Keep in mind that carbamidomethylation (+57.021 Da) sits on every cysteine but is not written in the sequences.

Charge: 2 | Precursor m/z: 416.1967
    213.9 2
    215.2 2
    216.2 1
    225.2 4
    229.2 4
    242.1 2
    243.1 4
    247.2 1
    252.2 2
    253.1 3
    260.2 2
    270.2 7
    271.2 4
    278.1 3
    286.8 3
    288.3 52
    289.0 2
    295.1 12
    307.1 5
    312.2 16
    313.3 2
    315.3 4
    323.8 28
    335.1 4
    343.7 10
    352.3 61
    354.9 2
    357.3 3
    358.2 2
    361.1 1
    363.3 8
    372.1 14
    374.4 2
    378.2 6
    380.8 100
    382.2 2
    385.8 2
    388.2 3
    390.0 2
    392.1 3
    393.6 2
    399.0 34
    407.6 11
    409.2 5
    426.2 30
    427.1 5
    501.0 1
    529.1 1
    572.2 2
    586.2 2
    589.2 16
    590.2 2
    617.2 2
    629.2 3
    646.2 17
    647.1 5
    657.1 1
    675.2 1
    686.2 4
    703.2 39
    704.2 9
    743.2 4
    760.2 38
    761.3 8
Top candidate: AGGGYNHR [firm]
Error: +0.6 ppm | Intensity explained: 63% | Bond coverage: 6 of 7 | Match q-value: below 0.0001 | Source protein: Probable nicotinate-nucleotide pyrophosphorylase [carboxylating] (nadC, P39666) | Location: 146-153 | Species: Bacillus subtilis | Residues the ladder does not order: H7-R8
Assigned peaks: 312.2 (y2), 426.2 (y3), 589.2 (y4), 646.2 (y5), 323.8 (y5²⁺), 703.2 (y6), 352.3 (y6²⁺), 760.2 (y7), 380.8 (y7²⁺), 243.1 (b4), 572.2 (y4-NH3), 686.2 (y6-NH3), 388.2 (b5-H2O), 295.1 (y4²⁺ or y2-NH3), 427.1 (y3 isotope), 590.2 (y4 isotope), 647.1 (y5 isotope), 704.2 (y6 isotope), 761.3 (y7 isotope)

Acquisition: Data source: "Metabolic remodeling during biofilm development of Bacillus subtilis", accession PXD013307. organism=Bacillus subtilis subsp. subtilis NCIB 3610 = ATCC 6051 = DSM 10. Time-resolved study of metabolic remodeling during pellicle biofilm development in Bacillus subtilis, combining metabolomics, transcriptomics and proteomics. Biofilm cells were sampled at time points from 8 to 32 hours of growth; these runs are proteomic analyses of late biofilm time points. Sample details: strain: NCIB 3610; material: pellicle biofilm cells; time: 28 h. The proteins underwent trypsin digestion. The method of fragmentation was HCD. Expect fragment mass errors of up to 0.5 m/z.